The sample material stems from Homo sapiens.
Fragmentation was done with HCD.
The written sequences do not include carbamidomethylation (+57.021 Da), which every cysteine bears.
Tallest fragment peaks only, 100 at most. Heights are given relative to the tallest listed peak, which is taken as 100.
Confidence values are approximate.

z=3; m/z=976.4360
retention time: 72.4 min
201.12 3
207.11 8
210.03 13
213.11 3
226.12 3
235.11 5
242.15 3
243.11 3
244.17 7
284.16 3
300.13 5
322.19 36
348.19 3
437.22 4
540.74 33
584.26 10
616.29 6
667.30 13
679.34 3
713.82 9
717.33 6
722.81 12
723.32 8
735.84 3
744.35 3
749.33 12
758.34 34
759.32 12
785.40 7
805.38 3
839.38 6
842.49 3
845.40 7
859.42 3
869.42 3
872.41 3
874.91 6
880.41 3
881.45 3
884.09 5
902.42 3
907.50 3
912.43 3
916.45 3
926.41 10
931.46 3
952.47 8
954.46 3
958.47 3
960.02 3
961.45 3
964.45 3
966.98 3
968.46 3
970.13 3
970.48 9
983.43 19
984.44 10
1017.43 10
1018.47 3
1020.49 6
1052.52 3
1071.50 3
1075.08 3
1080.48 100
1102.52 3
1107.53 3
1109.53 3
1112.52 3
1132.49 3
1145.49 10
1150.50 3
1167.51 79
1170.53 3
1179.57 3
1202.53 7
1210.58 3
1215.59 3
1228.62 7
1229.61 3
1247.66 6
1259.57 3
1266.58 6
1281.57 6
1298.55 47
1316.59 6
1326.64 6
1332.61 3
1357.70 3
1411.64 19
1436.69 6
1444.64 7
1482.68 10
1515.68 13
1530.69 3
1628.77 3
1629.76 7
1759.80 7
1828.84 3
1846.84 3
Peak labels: 1080.48: y9; 1167.51: y10; 1298.55: y11; 322.19: y2; 758.34: b16^2; 540.74: y9^2; 1411.64: y12; 983.43: y8; 1515.68: b16; 722.81: b15^2; 749.33: b16-H2O^2; 584.26: y10^2; 1145.49: b11; 1482.68: y13; 1017.43: b10; 926.41: y7; 713.82: b15-H2O^2; 207.11: a2; 1444.64: b15; 1629.76: b17+i; 1759.80: b18; 845.40: b8; 1202.53: b12; 839.38: y6; 1316.59: b14; 616.29: b5; 717.33: b6; 1281.57: y25-NH3^2; 235.11: b2; 437.22: y3; 1628.77: b17; 348.19: b3; 1828.84: b19-H2O; 1150.50: y10-NH3; 1259.57: b13; 243.11: internal-QGG; 902.42: b9; 880.41: b18^2; 1846.84: b19; 679.34: y5
Interpretation: SFLMHTGAGDQGGGQALMSPGSCLEDFR with an M+1 precursor, 0.90
Calculated mass: 2925.2844 Da | Matched intensity: 69% | Measured neutral mass: 2926.286 Da (M+1 peak) | Stretches of unproven order: S1-F2, M4-H5, G7-A8, L24-E25, F27-R28